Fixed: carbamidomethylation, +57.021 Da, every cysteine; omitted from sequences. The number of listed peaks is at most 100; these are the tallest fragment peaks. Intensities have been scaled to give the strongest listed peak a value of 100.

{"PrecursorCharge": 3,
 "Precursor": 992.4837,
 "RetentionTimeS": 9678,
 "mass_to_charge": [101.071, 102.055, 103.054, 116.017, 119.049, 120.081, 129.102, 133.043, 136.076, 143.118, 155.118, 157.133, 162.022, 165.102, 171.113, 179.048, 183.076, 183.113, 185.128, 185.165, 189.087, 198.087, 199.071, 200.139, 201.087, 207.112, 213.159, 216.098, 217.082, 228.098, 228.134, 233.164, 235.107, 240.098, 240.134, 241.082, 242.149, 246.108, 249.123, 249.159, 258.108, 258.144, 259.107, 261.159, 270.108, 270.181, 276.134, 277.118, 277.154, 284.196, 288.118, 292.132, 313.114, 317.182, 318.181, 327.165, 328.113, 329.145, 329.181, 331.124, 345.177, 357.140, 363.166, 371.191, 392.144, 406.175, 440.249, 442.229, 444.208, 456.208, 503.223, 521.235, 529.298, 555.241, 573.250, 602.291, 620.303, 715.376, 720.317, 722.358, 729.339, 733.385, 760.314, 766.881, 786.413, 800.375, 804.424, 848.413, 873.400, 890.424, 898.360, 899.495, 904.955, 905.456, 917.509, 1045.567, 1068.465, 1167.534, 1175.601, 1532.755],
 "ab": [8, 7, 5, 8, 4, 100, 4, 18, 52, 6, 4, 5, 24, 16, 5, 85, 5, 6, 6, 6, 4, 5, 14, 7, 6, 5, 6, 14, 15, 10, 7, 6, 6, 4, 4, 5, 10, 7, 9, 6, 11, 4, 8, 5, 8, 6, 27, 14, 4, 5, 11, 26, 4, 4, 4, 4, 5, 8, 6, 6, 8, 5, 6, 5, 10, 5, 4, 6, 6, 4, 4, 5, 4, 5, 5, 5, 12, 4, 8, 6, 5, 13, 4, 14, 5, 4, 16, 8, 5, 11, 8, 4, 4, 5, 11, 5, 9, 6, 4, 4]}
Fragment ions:
120.08  imm(F)
179.05  y1
136.08  imm(Y)
276.13  b2
292.13  y2
133.04  imm(C(cam))
804.42  b8
217.08  internal SE
216.10  internal QS
199.07  internal SE-H2O
277.12  internal FE
733.39  b7
620.30  b6
258.11  internal QE
288.12  internal EAS
917.51  b9
228.10  internal SSA-H2O
242.15  internal LQ
392.14  internal FED
1068.47  y9
249.12  internal FE-CO
345.18  internal SSAV
101.07  imm(Q)
270.11  internal EAS-H2O
898.36  y7
329.15  internal QEA
259.11  b2-NH3
228.13  internal NL
102.06  imm(E)
200.14  internal NL-CO
246.11  internal SSA
331.12  internal DTN
213.16  internal VL
185.13  internal LA
1167.53  y10
270.18  internal LVG
442.23  internal ALQE
329.18  internal TNL
444.21  internal DTNL
363.17  b3
185.17  internal VL-CO
143.12  internal AV-CO
233.16  internal LF-CO
201.09  internal EA
235.11  internal AY
249.16  internal YL-CO
602.29  b6-H2O
284.20  internal AVL
406.18  y3
521.24  b5
198.09  internal QS-H2O
171.11  internal AV
786.41  b8-H2O
183.08  internal EA-H2O
371.19  internal LQE
261.16  internal LF
1045.57  b10
157.13  internal LA-CO
207.11  internal AY-CO
189.09  internal SE-CO
277.15  internal YL
318.18  internal GLF
1532.76  b15
313.11  internal DTN-H2O
240.10  internal QE-H2O
258.14  internal SAV
503.22  b5-H2O
715.38  b7-H2O
240.13  internal SAV-H2O
899.50  b9-H2O
Peptide candidates:
1. FQSSAVLALQEASEAYLVGLFEDTNLC - very high
Chemical formula: C132H203N31O45S
Calculated monoisotopic mass: 2974.4270 Da
Mass error: +0.8 ppm
Intensity explained: 80%
Precursor neutral mass: 2974.429 Da
Stretches of unproven order: F1-Q2, S4-A5, E11-A15, Y16-L17, G19-L20, F21-T24

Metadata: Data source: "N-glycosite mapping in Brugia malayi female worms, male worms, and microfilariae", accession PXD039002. Origin (species): Brugia malayi. Conditions of this sample: material: microfilariae; time: microfilariae; treatment: PNGase F deglycosylation in 18O water; extract: total tryptic peptides (no enrichment). Enzyme: trypsin. Tandem mass spectra were obtained on Q Exactive by means of HCD fragmentation.